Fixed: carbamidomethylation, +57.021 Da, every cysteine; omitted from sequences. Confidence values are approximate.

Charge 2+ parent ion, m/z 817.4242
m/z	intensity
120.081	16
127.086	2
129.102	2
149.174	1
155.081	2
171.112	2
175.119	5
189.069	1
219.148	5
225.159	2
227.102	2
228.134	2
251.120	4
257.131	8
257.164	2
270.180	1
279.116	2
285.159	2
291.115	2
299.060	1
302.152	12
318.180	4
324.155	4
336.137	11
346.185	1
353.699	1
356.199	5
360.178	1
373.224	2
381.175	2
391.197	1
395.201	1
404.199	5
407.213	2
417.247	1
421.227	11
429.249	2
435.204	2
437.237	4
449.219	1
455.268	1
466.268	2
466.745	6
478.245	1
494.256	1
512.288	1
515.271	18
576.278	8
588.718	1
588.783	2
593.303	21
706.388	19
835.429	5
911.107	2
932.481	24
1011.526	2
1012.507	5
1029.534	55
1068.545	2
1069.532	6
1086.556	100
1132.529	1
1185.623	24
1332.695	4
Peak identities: y1 +R at 175.119 | y3 +GY at 395.201 | y5 +PT at 593.303 | y6 +L at 706.388 | y7 +E at 835.429 | y8 +P at 932.481 | y8²⁺ at 466.745 | y9 +P at 1029.534 | y9²⁺ at 515.271 | y10 +G at 1086.556 | y11 +V at 1185.623 | y12 +F at 1332.695 | b2 +LG at 171.112 | b3 +M at 302.152 | b4 +F at 449.219 | y4-H2O at 478.245 | y5-NH3 at 576.278 | y9-H2O at 1011.526 | y9-NH3 at 1012.507 | y10-H2O at 1068.545 | y10-NH3 at 1069.532 | a4 at 421.227 | internal GP-CO at 127.086 | internal GP at 155.081 | internal GM at 189.069 | internal PE at 227.102 | internal MF-CO at 251.120 | internal MF at 279.116 | internal PPE at 324.155 | internal GMF at 336.137 | internal GPPE at 381.175 | internal GMFV at 435.204 | internal PPEL at 437.237 | F immonium at 120.081
Best hit: LGMFVGPPELPTGYR (firm, 99%)
Calculated monoisotopic mass: 1632.8334 Da
Bonds covered: 11 of 14
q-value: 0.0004

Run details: Protein digestion was performed with trypsin. Tandem mass spectra were obtained on Orbitrap Fusion.